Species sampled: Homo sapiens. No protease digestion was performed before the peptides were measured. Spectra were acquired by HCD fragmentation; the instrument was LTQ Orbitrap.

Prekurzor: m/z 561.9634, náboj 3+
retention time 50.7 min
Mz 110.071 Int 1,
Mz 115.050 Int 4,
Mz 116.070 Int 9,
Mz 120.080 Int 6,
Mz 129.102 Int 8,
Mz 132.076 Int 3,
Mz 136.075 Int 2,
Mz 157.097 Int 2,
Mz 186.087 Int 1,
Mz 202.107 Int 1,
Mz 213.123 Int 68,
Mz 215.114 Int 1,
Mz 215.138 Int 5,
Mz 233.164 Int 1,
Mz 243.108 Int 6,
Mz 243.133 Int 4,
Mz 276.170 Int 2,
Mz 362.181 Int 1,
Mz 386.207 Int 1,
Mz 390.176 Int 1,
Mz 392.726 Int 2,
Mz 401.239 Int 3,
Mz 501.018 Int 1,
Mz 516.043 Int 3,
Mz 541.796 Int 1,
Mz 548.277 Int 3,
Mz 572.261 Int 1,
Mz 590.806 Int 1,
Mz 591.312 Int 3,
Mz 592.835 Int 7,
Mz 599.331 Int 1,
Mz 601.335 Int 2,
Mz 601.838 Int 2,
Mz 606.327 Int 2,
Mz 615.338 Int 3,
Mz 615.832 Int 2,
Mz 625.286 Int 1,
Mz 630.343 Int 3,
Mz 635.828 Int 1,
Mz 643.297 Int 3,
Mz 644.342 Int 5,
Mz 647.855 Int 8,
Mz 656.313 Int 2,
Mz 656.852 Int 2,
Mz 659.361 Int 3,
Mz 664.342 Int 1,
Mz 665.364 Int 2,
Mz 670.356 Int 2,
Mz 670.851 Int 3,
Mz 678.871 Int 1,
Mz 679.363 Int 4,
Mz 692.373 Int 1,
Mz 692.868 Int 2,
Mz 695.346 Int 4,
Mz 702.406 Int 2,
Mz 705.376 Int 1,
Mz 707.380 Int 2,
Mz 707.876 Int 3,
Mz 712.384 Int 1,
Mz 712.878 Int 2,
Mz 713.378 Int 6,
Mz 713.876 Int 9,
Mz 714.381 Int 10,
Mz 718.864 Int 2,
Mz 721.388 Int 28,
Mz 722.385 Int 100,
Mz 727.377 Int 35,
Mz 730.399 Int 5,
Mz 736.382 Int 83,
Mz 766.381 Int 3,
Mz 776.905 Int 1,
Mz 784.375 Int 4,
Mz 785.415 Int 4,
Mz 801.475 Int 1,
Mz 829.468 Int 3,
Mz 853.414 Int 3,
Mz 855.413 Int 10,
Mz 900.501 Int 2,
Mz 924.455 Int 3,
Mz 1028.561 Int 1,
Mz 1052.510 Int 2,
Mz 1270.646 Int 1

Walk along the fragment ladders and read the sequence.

Neutral mass 1682.868 Da (precursor m/z 561.9634, 3+).

Beginning at water plus a proton (19.018), read the y ions from the C-terminus:
y1 116.070: +97.052 = P
y2 213.123: +97.053 = P
y 656.313: +443.190 = a gap of unknown composition
y 784.375: +128.062 = Q
y 855.413: +71.038 = A
From the final y ion to the whole peptide (MH+): 828.46 = a gap of unknown composition

b series, N-terminal end first, starting from the mass of a proton (1.007):
b 115.050: +114.043 = a mass that would fit N, or G + G
b 243.108: +128.058 = Q
b 390.176: +147.068 = F
b 659.361: +269.185 = possibly L/I + R
b 730.399: +71.038 = A
b 829.468: +99.069 = V
b 900.501: +71.033 = A
b 1028.561: +128.060 = Q

So far the sequence reads [114.043 Da]QF[269.185 Da]AVAQ[443.190 Da]PP, with masses in place of the unread parts.

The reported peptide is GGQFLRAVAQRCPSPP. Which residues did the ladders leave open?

- GG: calculated 114.043, observed 114.043
- LR: calculated 269.185, observed 269.185
- RCPS: calculated 443.195, observed 443.190
The whole peptide comes to 1682.867 Da, against 1682.868 measured.

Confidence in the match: very strong
Fragment assignments: [(115.050, "b_2"), (116.070, "y_1"), (120.080, "imm(F)"), (186.087, "internal-GQ"), (213.123, "y_2"), (215.114, "a_3"), (243.108, "b_3"), (362.181, "a_4"), (390.176, "b_4"), (591.312, "y_11 2+"), (592.835, "b_11 2+"), (635.828, "b_12-NH3 2+"), (644.342, "b_12 2+"), (647.855, "y_12 2+"), (656.313, "y_6"), (659.361, "b_6"), (692.868, "b_13 2+"), (702.406, "a_7"), (712.384, "b_7-H2O"), (712.878, "y_13-NH3 2+"), (713.378, "b_7-NH3"), (721.388, "y_13 2+"), (727.377, "b_14-H2O 2+"), (730.399, "b_7"), (736.382, "b_14 2+"), (776.905, "y_14-NH3 2+"), (784.375, "y_7"), (785.415, "y_14 2+"), (801.475, "a_8"), (829.468, "b_8"), (855.413, "y_8"), (900.501, "b_9"), (1028.561, "b_10"), (1270.646, "b_12-NH3")]
Another precursor seems to contribute: LEIFKQASAFSRASQ/3 at m/z 561.63, with b_2 243.133, y_5 548.277, y_6 695.346, y_7 766.381, y_8 853.414, y_9 924.455, y_10 1052.510